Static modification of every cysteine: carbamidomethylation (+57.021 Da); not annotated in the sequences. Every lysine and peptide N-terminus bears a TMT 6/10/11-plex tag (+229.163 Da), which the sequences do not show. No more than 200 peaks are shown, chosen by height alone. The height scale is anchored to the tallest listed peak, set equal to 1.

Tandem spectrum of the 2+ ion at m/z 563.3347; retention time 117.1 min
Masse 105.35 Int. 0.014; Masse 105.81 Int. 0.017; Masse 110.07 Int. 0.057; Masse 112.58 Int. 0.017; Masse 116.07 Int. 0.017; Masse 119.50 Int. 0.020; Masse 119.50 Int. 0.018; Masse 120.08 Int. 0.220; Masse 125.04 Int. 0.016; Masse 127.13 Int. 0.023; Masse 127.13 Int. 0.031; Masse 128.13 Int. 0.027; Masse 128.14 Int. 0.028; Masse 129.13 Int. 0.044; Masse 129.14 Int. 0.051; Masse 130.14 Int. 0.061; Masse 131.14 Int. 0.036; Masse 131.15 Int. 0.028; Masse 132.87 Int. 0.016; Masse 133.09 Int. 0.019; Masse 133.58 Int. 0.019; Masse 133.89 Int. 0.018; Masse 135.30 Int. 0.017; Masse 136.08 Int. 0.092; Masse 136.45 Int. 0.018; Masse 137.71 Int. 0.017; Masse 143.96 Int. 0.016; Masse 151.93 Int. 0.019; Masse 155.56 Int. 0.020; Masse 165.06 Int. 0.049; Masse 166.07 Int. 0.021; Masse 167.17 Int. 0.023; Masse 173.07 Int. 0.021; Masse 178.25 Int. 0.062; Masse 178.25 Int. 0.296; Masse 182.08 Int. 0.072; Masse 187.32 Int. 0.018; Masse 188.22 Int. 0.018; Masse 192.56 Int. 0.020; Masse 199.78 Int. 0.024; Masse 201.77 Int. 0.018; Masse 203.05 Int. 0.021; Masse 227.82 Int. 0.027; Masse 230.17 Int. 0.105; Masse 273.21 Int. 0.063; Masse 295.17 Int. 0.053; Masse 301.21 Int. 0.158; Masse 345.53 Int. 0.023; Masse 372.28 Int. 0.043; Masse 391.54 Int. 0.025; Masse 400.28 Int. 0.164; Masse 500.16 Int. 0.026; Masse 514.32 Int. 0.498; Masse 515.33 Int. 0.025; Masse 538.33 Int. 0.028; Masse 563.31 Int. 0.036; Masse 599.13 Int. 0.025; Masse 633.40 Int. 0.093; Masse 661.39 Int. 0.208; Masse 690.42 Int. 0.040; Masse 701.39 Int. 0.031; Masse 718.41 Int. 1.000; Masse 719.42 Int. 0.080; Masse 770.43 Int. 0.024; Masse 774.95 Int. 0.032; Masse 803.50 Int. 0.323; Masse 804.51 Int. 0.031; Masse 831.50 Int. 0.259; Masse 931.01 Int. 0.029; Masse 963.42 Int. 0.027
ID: AVNFGLIY (confidence 99%)
Mods: only the fixed ones | Molecular formula: C52[13C]4H85N10[15N]O13 | Intensity explained: 76% | Backbone bonds with an ion: 7 of 7 | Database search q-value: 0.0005 | From protein: DNA polymerase I (polA, B8FU82) | Position in protein: 701-708 | Precursor neutral mass: 1124.655 Da | Order not shown by the fragments: none
Peak annotations: 718.41 (b5), 514.32 (b3), 803.50 (a6), 831.50 (b6), 120.08 (Imm-F), 661.39 (b4), 400.28 (b2), 301.21 (b1), 230.17 (cleaved tag), 633.40 (a4), 136.08 (Imm-Y), 719.42 (b5 isotope), 182.08 (y1), 273.21 (a1), 130.14 (reporter), 295.17 (y2), 129.14 (reporter), 129.13 (reporter), 372.28 (a2), 690.42 (a5), 131.14 (reporter), 127.13 (reporter), 804.51 (a6 isotope), 701.39 (b5-NH3), 128.14 (reporter), 131.15 (reporter), 128.13 (reporter), 515.33 (b3 isotope), 127.13 (reporter)

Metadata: Biological source: Desulfitobacterium hafniense DCB-2. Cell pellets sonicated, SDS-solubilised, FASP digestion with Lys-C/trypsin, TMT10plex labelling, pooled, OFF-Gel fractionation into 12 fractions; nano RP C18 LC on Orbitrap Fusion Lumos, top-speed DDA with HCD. Conditions of this sample: strain: DCB-2; material: cells; extract: OFF-Gel peptide fraction; fraction: 05. Protease used: trypsin. Instrument = Orbitrap Fusion Lumos; fragmentation = HCD.